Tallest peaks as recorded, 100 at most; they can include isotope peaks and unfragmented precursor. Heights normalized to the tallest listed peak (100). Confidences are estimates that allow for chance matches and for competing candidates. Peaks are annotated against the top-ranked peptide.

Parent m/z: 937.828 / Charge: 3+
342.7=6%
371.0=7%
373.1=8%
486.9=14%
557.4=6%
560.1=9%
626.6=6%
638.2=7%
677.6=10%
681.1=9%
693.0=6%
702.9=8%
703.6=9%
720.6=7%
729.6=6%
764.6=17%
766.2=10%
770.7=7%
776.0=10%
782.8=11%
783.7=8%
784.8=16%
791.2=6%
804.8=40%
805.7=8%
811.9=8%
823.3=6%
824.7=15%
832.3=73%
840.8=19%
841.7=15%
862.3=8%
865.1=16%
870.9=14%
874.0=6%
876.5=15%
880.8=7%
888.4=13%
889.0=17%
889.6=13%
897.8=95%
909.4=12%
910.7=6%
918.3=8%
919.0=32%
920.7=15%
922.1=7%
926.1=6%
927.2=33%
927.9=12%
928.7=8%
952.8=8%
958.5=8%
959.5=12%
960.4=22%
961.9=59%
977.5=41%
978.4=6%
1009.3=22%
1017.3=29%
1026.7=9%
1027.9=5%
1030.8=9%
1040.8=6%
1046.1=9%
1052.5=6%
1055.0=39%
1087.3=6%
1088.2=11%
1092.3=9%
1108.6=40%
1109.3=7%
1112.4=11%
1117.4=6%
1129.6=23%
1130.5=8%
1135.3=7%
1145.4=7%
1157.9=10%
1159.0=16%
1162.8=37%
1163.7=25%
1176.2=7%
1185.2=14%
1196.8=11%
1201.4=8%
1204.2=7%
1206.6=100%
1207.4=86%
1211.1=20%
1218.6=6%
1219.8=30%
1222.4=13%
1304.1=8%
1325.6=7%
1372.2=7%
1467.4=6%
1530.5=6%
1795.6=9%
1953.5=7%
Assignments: b(17)++ 897.8; b(16)-H2O++ 832.3; b(19)++ 961.9; b(20)++ 1055.0; b(22)++ 1162.8; b(23)++ 1219.8; y(9) 1017.3; b(10) 1009.3; y(8) 960.4; b(23)-H2O++ 1211.1; b(17)-H2O++ or y(7) 889.0; b(15)++ 784.8; y(4) 486.9; b(21)++ or y(10)-H2O 1112.4; b(15)-H2O++ 776.0; b(7) 766.2; b(20)-H2O++ 1046.1; b(9)-H2O 862.3; y(3) 373.1; b(8) 823.3
Match: VTLQPLNGGEPVVYTILGAWDTNPEK
Reliability: 90%
Modifications: none
Elemental formula: C128H199N31O40
Monoisotopic mass: 2810.4491 Da
Explained intensity: 34%
Species: Akkermansia muciniphila
Observed mass: 2810.462 Da
Residues whose order the peaks leave open: V1-N7, G9-E10, P11-T15, D21-T22, P24-K26

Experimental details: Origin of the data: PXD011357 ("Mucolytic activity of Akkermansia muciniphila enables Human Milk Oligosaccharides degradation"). The sample was prepared from Akkermansia muciniphila ATCC BAA-835. Recorded for this sample: strain: Muc T (ATCC BAA-835); material: cells; genotype: wild type; medium: basal medium with 0.5% purified mucin; time: 15 h. For digestion, trypsin was used. Recorded with CID fragmentation (instrument: LTQ Orbitrap). Fragment masses are of low resolution, good to about 0.5 m/z.